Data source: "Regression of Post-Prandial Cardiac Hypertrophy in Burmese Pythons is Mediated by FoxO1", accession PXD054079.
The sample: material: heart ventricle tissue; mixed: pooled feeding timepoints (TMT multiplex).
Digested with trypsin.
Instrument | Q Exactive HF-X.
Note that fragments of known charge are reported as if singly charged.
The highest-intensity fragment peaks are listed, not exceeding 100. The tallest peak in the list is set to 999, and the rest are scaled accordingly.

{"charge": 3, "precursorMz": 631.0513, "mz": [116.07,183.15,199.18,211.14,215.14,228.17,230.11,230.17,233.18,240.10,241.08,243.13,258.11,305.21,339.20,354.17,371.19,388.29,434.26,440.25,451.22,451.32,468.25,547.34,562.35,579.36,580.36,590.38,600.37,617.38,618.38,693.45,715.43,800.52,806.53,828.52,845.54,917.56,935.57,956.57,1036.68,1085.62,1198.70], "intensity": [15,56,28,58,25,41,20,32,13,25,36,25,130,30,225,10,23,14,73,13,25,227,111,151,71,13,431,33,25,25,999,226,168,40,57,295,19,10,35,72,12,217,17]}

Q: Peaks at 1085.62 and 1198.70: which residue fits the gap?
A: The gap is 113.08, which matches leucine or isoleucine (L/I), residue mass 113.08.

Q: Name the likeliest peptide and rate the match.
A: (+304.21)-ELAPLQELIEK(+304.21)
Est. probability: 99%
Also possible: none close

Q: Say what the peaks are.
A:
mz,ion
183.15,int. PL-CO
211.14,int. PL
215.14,int. EL-CO
230.11,int. QE-CO
240.10,int. QE-H2O
243.13,int. EL
258.11,int. QE
305.21,tag ion
339.20,int. PLQ
371.19,int. LQE
434.26,b1
451.32,y1
468.25,int. PLQE
547.34,b2
562.35,y2-H2O
580.36,y2
590.38,a3
600.37,b3-H2O
618.38,b3
693.45,y3
715.43,b4
800.52,a5
806.53,y4
828.52,b5
917.56,y5-H2O
935.57,y5
956.57,b6
1085.62,b7
1198.70,b8